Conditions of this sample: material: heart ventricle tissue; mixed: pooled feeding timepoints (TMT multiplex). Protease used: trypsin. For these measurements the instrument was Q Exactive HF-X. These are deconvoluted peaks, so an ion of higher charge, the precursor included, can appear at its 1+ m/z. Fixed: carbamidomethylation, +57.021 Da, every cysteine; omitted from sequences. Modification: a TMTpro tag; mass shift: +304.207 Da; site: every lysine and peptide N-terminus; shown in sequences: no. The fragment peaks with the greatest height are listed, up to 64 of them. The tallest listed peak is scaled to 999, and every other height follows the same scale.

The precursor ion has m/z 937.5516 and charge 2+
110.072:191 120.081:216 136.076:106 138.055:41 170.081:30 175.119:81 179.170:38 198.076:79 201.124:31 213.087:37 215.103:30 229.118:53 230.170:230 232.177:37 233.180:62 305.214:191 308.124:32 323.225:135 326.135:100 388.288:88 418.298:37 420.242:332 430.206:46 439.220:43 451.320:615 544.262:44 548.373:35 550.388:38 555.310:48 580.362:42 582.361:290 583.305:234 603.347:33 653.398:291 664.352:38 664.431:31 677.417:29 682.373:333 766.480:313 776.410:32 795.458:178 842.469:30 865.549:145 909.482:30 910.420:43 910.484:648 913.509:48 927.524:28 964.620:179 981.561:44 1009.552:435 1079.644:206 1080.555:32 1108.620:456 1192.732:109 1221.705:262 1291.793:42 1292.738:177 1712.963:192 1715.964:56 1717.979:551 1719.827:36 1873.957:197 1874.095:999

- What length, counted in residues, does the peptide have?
  It contains 11 residues.

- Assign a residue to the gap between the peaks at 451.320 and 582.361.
  The peaks are 131.041 apart, matching methionine (M) with residue mass 131.040.

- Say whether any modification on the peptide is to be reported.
  The answer is no.

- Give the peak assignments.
  136.076 immonium Y, 201.124 internal-LD-CO, 215.103 internal-DV, 229.118 internal-LD, 305.214 tag ion, 420.242 b1, 451.320 y1, 555.310 a2, 582.361 y2, 583.305 b2, 653.398 y3, 682.373 b3, 766.480 y4, 795.458 b4, 865.549 y5, 910.484 b5, 964.620 y6, 981.561 a6, 1009.552 b6, 1079.644 y7, 1108.620 b7, 1192.732 y8, 1221.705 b8, 1291.793 y9, 1292.738 b9, 1874.095 prec

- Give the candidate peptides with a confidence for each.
  DYVLDVVLAMK - 0.99